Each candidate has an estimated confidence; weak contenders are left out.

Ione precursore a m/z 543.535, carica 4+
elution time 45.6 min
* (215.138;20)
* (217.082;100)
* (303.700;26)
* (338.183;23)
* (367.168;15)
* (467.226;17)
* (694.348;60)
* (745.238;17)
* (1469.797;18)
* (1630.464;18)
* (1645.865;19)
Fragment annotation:
338.183	y2
467.226	y3
694.348	y5
What it could be:
  KFGKGSNATISGESLNLEYR 0.60
Measured neutral mass: 2170.111 Da

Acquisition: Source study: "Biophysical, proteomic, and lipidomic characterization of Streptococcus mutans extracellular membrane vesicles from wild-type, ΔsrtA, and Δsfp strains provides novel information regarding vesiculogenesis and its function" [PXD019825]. organism=Streptococcus mutans serotype C. Conditions of this sample: material: cytoplasmic membrane; medium: Terleckyj defined medium; genotype: sfp deletion. The peptides come from proteins digested with trypsin. Instrument: Q Exactive HF.